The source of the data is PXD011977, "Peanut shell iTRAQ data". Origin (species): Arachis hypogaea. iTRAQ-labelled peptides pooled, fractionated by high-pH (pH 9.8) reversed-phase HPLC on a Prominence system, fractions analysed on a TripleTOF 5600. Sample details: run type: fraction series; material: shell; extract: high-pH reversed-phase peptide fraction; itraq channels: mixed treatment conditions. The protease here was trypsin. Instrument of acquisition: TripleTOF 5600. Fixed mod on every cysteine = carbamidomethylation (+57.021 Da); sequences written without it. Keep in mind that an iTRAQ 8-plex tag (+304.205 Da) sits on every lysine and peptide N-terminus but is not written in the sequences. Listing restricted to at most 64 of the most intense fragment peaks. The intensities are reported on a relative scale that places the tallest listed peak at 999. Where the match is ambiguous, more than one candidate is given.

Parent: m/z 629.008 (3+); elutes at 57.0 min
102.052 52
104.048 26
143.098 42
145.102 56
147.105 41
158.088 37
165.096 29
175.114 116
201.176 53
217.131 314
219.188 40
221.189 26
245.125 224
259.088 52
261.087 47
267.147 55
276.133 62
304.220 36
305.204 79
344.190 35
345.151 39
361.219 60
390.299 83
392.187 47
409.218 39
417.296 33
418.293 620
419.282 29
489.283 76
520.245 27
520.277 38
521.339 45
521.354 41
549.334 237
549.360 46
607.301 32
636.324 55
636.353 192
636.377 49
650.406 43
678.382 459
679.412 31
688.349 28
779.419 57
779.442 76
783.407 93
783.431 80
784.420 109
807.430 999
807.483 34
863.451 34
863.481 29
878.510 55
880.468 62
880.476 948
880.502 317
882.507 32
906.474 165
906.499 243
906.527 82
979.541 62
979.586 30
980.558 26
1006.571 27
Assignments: 807.43 [b(4)]; 418.29 [b(1)]; 678.38 [b(3)]; 906.50 [b(5)]; 549.33 [b(2)]; 636.35 [y(5)]; 783.41 [y(6)]; 390.30 [a(1)]; 489.28 [y(4)]; 979.54 [y(8)]; 276.13 [internal FQ]; 880.47 [y(7)]; 361.22 [y(3)]; 521.34 [a(2)]; 344.19 [y(3)-NH3]; 863.45 [y(7)-NH3]
Ranking: {"LMEEVVPFFQSVR": "high, 99%"}
Modified residues: only the fixed ones
Chemical formula: C80[13C]7H137N20[15N]O23S
Bond coverage: 10 of 12
Species: Arachis hypogaea